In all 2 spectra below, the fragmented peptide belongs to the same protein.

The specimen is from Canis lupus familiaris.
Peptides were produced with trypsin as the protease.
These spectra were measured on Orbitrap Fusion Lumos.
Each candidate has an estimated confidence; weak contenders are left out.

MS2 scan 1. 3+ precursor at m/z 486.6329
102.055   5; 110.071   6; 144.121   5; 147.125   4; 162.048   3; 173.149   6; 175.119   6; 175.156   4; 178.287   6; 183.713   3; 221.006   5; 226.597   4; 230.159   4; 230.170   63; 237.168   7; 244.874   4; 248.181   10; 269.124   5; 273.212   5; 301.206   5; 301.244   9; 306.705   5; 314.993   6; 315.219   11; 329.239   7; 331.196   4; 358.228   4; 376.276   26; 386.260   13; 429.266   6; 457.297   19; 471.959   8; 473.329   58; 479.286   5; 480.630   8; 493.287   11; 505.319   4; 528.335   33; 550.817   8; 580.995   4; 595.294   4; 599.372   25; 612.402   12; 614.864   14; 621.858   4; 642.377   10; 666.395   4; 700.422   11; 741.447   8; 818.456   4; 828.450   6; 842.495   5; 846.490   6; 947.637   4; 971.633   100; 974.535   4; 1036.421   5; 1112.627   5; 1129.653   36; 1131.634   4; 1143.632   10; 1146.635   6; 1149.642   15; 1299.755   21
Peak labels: 102.055 (Imm-E); 230.170 (cleaved tag); 237.168 (y2(2+)); 301.244 (a1); 306.705 (y3-NH3(2+)); 315.219 (y3(2+)); 329.239 (b1); 376.276 (y1); 386.260 (b2); 457.297 (b3); 473.329 (y2); 480.630 (precursor-H2O(3+)); 493.287 (b8(2+)); 528.335 (b4); 599.372 (b5); 612.402 (y3-NH3); 700.422 (b6); 741.447 (y4-NH3); 842.495 (y5-NH3); 1112.627 (y9-NH3); 1129.653 (y9)
Suggested sequence: [+229.1629]-VGAAATERPK[+229.1629]
Confidence: 0.99

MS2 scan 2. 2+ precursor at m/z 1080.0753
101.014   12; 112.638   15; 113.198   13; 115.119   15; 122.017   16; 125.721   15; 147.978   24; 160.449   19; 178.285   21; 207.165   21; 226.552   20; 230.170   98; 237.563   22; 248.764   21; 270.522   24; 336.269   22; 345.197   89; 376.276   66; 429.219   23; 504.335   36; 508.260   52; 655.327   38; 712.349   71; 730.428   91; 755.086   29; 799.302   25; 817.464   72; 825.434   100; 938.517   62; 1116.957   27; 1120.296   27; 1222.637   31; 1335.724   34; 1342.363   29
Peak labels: 230.170 (cleaved tag); 345.197 (b1); 376.276 (y1); 504.335 (y2); 508.260 (b2); 655.327 (b3); 712.349 (b4); 730.428 (y4); 817.464 (y5); 825.434 (b5); 938.517 (b6)
Suggested sequence: [+229.1629]-DYFGLLFQESPEQK[+229.1629]
Confidence: 0.99

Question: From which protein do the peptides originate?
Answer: Protein 4.1 (EPB41L2, A0A8C0Q4T3).

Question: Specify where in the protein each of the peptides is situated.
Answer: VGAAATERPK (79-88), DYFGLLFQESPEQK (306-319).

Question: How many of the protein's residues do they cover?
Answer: 24 out of 1161 residues (2%).